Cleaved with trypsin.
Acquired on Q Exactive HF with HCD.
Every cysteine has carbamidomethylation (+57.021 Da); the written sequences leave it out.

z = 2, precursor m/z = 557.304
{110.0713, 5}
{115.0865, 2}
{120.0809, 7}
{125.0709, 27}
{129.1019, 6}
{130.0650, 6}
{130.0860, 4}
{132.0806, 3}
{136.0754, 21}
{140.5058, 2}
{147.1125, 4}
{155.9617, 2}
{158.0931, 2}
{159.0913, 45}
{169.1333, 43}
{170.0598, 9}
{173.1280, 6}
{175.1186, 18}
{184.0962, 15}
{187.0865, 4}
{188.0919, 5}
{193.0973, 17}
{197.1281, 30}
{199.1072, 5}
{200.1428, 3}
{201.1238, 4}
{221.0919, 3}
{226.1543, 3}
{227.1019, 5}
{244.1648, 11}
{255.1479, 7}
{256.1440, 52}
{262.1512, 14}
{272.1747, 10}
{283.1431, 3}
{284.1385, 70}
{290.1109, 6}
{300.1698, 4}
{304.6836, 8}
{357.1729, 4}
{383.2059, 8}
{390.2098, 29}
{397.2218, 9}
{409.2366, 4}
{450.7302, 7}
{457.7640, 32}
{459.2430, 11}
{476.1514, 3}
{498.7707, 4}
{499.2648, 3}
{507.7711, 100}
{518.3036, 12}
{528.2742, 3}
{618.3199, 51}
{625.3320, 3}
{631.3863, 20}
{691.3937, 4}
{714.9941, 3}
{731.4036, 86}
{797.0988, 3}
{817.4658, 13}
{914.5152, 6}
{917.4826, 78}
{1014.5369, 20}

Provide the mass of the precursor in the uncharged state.
It is 1112.593 Da, since (m/z − 1.00728) × 2 gives that value.

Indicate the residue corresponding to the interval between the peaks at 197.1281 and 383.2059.
The peaks are 186.0778 apart, matching tryptophan (W) with residue mass 186.0793.

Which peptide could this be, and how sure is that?
#1 VPWLK[Succinyl]QSR: 99%

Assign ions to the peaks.
y1-NH3 158.0931 | imm. W 159.0913 | a2 169.1333 | y1 175.1186 | b2 197.1281 | int(PW-CO) 256.1440 | y2 262.1512 | int(WL-CO) 272.1747 | int(PW) 284.1385 | int(WL) 300.1698 | b3 383.2059 | y3 390.2098 | int(PWL) 397.2218 | y6-NH3²⁺ 450.7302 | y6²⁺ 459.2430 | y7-H2O²⁺ 498.7707 | y7²⁺ 507.7711 | y4 618.3199 | int(PWLK[Succinyl]) 625.3320 | y5 731.4036 | y6 917.4826 | y7 1014.5369

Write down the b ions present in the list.
b2 and b3.